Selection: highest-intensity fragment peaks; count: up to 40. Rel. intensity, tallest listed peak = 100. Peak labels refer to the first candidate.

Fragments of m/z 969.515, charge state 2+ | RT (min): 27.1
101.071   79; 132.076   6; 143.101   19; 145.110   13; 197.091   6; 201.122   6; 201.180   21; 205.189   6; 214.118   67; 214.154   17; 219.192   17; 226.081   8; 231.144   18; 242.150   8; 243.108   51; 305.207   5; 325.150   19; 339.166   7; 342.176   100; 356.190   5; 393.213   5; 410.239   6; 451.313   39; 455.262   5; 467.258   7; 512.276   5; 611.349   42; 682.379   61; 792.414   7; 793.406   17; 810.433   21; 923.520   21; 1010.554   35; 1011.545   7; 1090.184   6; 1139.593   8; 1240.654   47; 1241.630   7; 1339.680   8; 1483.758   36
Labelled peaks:
mz,ion
342.176,b3
101.071,Imm-Q
214.118,b2
682.379,y3
243.108,NQ internal
1240.654,y8
611.349,y2
451.313,y1
1483.758,y11
1010.554,y6
810.433,y4
923.520,y5
325.150,b3-NH3
214.154,QI-CO internal
793.406,y4-NH3
242.150,QI internal
1139.593,y7
197.091,b2-NH3
201.122,VT internal
512.276,b5
305.207,whole tag
356.190,NQI internal
455.262,b4
Best candidate: VNQIGSVTESIQAC[Carbamidomethyl]K[iTRAQ8plex] [low, 50%]; or VNQIGSVTESLQAC[Carbamidomethyl]K[iTRAQ8plex] [low, 50%]
Neutral mass: 1937.015 Da

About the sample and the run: Proteins were digested with trypsin. Spectra from Q Exactive.